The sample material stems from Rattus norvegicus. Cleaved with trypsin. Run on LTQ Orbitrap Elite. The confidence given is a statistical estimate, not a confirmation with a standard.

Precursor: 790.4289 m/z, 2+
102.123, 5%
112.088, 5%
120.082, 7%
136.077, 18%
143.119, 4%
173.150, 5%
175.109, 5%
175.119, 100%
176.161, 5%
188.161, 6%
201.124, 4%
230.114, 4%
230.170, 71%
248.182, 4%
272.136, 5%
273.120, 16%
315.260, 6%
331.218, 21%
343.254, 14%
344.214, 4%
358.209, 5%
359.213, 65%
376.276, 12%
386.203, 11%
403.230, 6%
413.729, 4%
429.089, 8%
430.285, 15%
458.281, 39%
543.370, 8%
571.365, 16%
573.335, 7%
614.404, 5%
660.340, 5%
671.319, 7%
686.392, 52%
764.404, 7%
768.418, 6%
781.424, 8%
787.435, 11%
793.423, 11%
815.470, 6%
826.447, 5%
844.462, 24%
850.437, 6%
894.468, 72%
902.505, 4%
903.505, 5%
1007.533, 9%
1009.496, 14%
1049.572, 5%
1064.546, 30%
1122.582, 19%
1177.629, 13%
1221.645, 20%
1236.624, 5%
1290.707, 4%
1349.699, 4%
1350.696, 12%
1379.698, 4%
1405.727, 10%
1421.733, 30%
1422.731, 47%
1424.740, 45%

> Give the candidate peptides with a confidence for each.
1. (tmt)-EVIDTGYGILDR (confidence 0.99)

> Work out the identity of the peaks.
112.088 R-NH3 immonium, 136.077 Y immonium, 175.119 y(1), 230.170 whole tag, 272.136 y(2)-H2O, 273.120 y(2)-NH3, 331.218 a(1), 359.213 b(1), 386.203 y(3)-NH3, 403.230 y(3), 430.285 a(2), 458.281 b(2), 543.370 a(3), 571.365 b(3), 573.335 y(5), 686.392 b(4), 781.424 precursor-H2O++, 787.435 b(5), 793.423 y(7), 826.447 b(6)-H2O, 844.462 b(6), 894.468 y(8), 1007.533 b(7), 1009.496 y(9), 1064.546 b(8), 1122.582 y(10), 1177.629 b(9), 1221.645 y(11), 1290.707 b(10)

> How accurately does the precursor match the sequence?
Calculation gives m/z 790.4301, hence an error of -1.5 ppm.

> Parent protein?
Protein canopy homolog 3 (Cnpy3, G3V828), residues 155 to 166 (not unique: other genes encoding it, 1).

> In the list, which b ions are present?
b1, b2, b3, b4, b5, b6, b7, b8, b9 and b10.